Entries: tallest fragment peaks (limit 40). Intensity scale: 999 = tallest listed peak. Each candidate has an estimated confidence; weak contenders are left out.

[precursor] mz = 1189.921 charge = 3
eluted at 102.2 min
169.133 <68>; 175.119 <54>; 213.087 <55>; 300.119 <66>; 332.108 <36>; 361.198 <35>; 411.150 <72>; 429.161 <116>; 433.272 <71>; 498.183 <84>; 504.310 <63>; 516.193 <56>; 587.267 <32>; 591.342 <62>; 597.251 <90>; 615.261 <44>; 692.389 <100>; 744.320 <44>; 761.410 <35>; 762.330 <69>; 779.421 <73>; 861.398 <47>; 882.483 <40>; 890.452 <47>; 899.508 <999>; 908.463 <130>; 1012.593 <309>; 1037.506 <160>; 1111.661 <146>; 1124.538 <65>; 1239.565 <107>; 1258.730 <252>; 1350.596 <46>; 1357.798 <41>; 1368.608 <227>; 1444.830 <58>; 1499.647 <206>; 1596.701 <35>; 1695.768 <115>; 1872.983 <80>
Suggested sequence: (tmtpro)-QASTSEESDEMPVPDSESVFVIPGSALLWR
Probability: 99%
Alternative assignments: -
Explained intensity: 89%; Backbone bonds with an ion: 21 of 29; Source protein: Oxysterol-binding protein-related protein 1 (Osbpl1a, Q8K4M9)
Assignments:
* 899.508 = y8
* 1012.593 = y9
* 1258.730 = y11
* 1368.608 = b10
* 1499.647 = b11
* 1037.506 = b7
* 1111.661 = y10
* 908.463 = b6
* 429.161 = int PDSE
* 1695.768 = b13
* 1239.565 = b9
* 692.389 = b4
* 1872.983 = y17
* 779.421 = b5
* 433.272 = b1
* 300.119 = int PDS
* 1124.538 = b8
* 504.310 = b2
* 591.342 = b3
* 1444.830 = y13
* 516.193 = int PDSES
* 213.087 = int PD
* 175.119 = y1
* 890.452 = b6-18
* 1350.596 = b10-18
* 615.261 = int PDSESV
* 1357.798 = y12
* 882.483 = y8-17
* 332.108 = int ESD
* 361.198 = y2
* 761.410 = b5-18
* 1596.701 = b12

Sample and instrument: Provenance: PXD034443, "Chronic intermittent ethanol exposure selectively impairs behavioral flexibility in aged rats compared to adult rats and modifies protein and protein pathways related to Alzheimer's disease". Species: Rattus norvegicus. The sample: material: hippocampus; time: aged (70 weeks old at start); tmt mix: ethanol gavage and water gavage rats; fraction: 23. The digestion used trypsin. Mass spectrometer used: Q Exactive HF.